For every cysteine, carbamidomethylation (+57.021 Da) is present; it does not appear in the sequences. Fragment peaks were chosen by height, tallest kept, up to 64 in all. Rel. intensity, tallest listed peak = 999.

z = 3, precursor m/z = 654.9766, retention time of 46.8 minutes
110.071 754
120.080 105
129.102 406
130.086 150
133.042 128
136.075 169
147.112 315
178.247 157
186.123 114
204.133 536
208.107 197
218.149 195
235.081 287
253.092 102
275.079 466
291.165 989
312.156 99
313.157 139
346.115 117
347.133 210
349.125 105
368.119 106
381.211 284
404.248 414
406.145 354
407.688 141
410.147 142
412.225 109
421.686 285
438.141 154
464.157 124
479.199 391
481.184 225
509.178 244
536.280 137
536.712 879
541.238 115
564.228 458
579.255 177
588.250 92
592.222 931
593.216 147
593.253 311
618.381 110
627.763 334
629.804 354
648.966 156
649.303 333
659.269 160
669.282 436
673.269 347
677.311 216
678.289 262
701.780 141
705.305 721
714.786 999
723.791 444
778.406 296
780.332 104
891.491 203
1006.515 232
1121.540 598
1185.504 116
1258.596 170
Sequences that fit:
- HN[Ammonia-loss]GGGWLHDDLCTLLSGK (prob. 70%)
Fragment assignments: y1 (147.112); y2 (204.133); y3 (291.165); y4 (404.248); y6 (618.381); y7 (778.406); y8 (891.491); y9 (1006.515); y10 (1121.540); y11 (1258.596); y11++ (629.804); b2 (235.081); b4 (349.125); b5 (406.145); b6 (592.222); b7 (705.305); b8++ (421.686); b9++ (479.199); b10++ (536.712); b11 (1185.504); b11++ (593.253); b12++ (673.269); b13++ (723.791); b14++ (780.332); y1-H2O (129.102); y1-NH3 (130.086); y2-H2O (186.123); b3-NH3 (275.079); b13-H2O++ (714.786); a6 (564.228); a7 (677.311); precursor-H2O+++ (648.966); precursor-NH3+++ (649.303); internal-HD (253.092); internal-HDD (368.119); immonium H (110.071); immonium C(cam) (133.042)

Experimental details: The sample originates from Prevotella intermedia ATCC 25611 = DSM 20706. Proteins were cut into peptides with trypsin. Measurements were performed with Orbitrap Fusion Lumos as the instrument.